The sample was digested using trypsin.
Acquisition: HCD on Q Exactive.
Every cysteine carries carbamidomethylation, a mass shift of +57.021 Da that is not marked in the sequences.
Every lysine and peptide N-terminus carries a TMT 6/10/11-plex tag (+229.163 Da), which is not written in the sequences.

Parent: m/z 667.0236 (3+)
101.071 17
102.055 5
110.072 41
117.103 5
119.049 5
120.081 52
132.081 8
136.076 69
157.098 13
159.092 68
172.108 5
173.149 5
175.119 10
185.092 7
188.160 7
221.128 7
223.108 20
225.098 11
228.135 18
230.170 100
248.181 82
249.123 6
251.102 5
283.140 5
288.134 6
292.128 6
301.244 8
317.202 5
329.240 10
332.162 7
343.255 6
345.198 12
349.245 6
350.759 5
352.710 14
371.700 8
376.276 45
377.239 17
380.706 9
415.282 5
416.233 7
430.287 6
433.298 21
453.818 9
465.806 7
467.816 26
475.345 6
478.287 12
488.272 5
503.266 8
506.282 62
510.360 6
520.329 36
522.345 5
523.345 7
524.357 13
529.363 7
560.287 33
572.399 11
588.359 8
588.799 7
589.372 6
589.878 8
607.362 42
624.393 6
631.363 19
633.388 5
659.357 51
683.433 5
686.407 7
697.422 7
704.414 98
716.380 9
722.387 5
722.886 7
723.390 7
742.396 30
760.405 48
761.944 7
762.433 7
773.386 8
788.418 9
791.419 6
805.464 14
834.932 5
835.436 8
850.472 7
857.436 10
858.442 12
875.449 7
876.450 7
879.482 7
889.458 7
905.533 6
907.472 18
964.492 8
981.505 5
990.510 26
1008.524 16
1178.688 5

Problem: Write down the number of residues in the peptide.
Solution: A total of 15 residues.

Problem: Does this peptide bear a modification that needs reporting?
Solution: The answer is no.

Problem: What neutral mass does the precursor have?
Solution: 1998.049 Da = 3 × (m/z − 1.00728).

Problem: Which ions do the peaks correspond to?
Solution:
m/z 376.276: y1
m/z 433.298: y2
m/z 520.329: y3
m/z 607.362: y4
m/z 704.414: y5
m/z 352.710: y5^2+
m/z 805.464: y6
m/z 345.198: b1
m/z 416.233: b2
m/z 503.266: b3
m/z 560.287: b4
m/z 659.357: b5
m/z 760.405: b6
m/z 907.472: b7
m/z 1008.524: b8
m/z 686.407: y5-H2O
m/z 742.396: b6-H2O
m/z 889.458: b7-H2O
m/z 990.510: b8-H2O
m/z 317.202: a1
m/z 631.363: a5
m/z 879.482: a7
m/z 157.098: GV internal
m/z 185.092: PS internal
m/z 221.128: TF-CO internal
m/z 249.123: TF internal
m/z 288.134: TW internal
m/z 120.081: immonium F
m/z 159.092: immonium W
m/z 230.170: tag ion

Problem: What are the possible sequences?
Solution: DASGVTFTWTPSSGK
Confidence: 99%

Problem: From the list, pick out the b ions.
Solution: b1, b2, b3, b4, b5, b6, b7 and b8.

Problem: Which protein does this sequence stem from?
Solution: Immunoglobulin heavy constant alpha 1 (IGHA1, P01876), residues 154 to 168.